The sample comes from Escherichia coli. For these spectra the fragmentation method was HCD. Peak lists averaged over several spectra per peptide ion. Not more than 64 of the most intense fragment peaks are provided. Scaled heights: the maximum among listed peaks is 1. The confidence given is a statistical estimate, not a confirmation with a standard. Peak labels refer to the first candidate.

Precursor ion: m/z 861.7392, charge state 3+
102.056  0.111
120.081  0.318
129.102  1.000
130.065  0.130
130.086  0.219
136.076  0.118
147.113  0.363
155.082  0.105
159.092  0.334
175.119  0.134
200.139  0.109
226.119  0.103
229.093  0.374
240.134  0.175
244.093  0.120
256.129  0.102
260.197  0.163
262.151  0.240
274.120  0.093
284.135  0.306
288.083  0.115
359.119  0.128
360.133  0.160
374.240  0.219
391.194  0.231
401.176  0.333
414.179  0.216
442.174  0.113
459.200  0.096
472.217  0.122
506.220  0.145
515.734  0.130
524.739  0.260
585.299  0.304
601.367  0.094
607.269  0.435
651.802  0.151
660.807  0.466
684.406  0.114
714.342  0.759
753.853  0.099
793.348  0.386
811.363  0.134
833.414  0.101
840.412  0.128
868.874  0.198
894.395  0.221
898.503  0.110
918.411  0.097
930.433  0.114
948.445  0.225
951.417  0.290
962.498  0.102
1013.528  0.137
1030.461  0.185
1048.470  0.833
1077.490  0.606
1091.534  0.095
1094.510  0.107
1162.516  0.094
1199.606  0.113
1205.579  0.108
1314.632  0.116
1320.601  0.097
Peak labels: {"y1 +K": 147.113, "y2 +I": 260.197, "y3 +N": 374.240, "y5 +NL": 601.367, "y8 +DVM(+15.99)": 962.498, "b3 +RED": 401.176, "b4 +A": 472.217, "b5 +L": 585.299, "b6 +E": 714.342, "b8 +FS": 948.445, "b9 +E": 1077.490, "b10 +K": 1205.579, "b11 +D": 1320.601, "b11^2+": 660.807, "b12^2+ +W": 753.853, "b13^2+ +D": 811.363, "b14^2+ +D": 868.874, "b15^2+ +V": 918.411, "b19^2+": 1162.516, "y1-H2O": 129.102, "y1-NH3": 130.086, "y6-CH4SO": 684.406, "y8-CH4SO": 898.503, "y9-CH4SO": 1013.528, "y10-CH4SO": 1199.606, "y11-CH4SO": 1314.632, "b8-H2O": 930.433, "b11-H2O^2+": 651.802, "p-CH4SO^3+": 840.412, "imm(E)": 102.056, "imm(F)": 120.081, "imm(W)": 159.092}
Matches:
#1 REDALEFSEKDWDDVM(+15.99)NLNIK 0.99
Monoisotopic mass: 2582.1959 Da
Matched intensity: 54%
Bonds covered: 16 of 20
Source protein: 2-dehydro-3-deoxy-D-gluconate 5-dehydrogenase (kduD, P37769)